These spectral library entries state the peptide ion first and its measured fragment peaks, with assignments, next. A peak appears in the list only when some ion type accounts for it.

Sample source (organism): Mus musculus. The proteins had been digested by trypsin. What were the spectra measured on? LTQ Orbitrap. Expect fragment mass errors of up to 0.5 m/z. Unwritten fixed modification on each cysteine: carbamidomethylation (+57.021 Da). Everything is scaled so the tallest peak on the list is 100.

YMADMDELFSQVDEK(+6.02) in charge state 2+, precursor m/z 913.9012
282.0(9)(y2+) 397.2(15)(y3+)
496.2(13)(y4+) 624.4(23)(y5+)
693.2(9)(y6-H2O+) 711.2(100)(y6+)
712.4(14)(y6+ iso1) 727.2(18)(b6+)
856.2(14)(b7+) 858.4(82)(y7+)
969.3(16)(b8+) 970.3(9)(b8+ iso1)
971.4(30)(y8+) 1116.3(55)(b9+)
1117.3(16)(b9+ iso1) 1203.4(12)(b10+)
1215.4(53)(y10+) 1331.3(15)(b11+)
1346.7(17)(y11+) 1430.4(18)(b12+)
1431.2(10)(b12+ iso1) 1461.5(20)(y12+)
1532.6(25)(y13+) 1533.4(23)(y13+ iso1)
1545.5(23)(b13+) 1674.5(9)(b14+)
1675.5(11)(b14+ iso1)
Conf.: near certain, 99%

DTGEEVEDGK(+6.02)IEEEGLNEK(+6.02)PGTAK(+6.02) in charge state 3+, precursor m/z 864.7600
461.4(5)(y5-H2O+) 479.4(23)(y5+)
514.0(18)(y10++) 532.1(6)(b5+)
613.4(17)(y6+) 742.6(15)(y7+)
773.9(9)(y21+++) 792.8(38)(y22+++)
820.6(13)(y23-H2O+++) 826.7(100)(y23+++)
839.5(10)(y8-NH3+) 850.7(29)(y16-H2O++)
856.4(19)(y8+) 917.3(36)(y17++)
972.4(13)(y18-H2O++) 981.5(38)(y18++)
1031.1(38)(y19++) 1086.7(18)(y20-H2O++)
1096.0(39)(y20++) 1179.5(6)(b11+)
1188.6(6)(y22++) 1308.6(7)(b12+)
Conf.: near certain, 99%

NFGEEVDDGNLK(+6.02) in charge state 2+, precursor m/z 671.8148
234.2(20)(a2+) 262.1(22)(b2+)
319.2(8)(b3+) 431.2(9)(b4-NH3+)
437.3(16)(y4+) 552.3(19)(y5+)
560.2(5)(b5-NH3+) 577.3(15)(b5+)
614.7(16)(y11++) 649.4(5)(y6-H2O+)
650.3(8)(y6-NH3+) 659.3(9)(b6-NH3+)
766.4(27)(y7+) 791.3(11)(b7+)
895.4(54)(y8+) 906.2(6)(b8+)
1024.5(11)(y9+) 1063.5(10)(y10-H2O+)
1081.4(100)(y10+) 1190.4(5)(b11+)
Conf.: near certain, 99%